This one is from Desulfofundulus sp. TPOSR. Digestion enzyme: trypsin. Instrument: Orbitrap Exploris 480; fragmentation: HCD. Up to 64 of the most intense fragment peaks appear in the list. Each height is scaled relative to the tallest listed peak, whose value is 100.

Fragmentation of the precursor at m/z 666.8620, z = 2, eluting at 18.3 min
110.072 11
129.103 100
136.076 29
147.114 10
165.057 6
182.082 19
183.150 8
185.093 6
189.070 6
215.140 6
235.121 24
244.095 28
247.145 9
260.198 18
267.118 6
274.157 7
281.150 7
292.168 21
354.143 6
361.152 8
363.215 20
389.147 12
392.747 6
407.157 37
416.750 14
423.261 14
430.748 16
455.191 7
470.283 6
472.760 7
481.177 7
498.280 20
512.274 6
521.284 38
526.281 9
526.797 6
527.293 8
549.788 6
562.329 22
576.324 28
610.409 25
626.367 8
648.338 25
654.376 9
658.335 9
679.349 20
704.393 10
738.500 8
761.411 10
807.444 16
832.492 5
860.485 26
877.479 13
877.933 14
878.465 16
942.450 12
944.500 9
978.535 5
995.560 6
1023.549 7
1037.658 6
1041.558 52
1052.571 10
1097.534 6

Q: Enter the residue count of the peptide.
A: Residues: 11.

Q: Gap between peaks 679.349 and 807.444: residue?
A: The two peaks differ by 128.095; this matches lysine (K), residue mass 128.095.

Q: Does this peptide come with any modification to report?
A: No, nothing to report.

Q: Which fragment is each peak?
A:
  182.082 y1 +Y
  281.150 y2 +V
  679.349 y6
  807.444 y7 +K
  944.500 y8 +H
  472.760 y8++
  1041.558 y9 +P
  521.284 y9++
  292.168 b2 +KY
  526.281 b4 +PH
  654.376 b5 +K
  995.560 b8 +PIM
  498.280 b8++
  1052.571 b9 +G
  526.797 b9++
  576.324 b10++ +V
  274.157 b2-H2O
  978.535 b8-NH3
  363.215 int(PHK)
  470.283 int(KPIM)
  704.393 int(PHKPIM)
  110.072 imm H
  136.076 imm Y

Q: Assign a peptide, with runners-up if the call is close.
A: KYPHKPIMGVY
Confidence: near certain
Competing matches: nothing close

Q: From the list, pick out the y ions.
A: y1, y2, y6, y7, y8 and y9.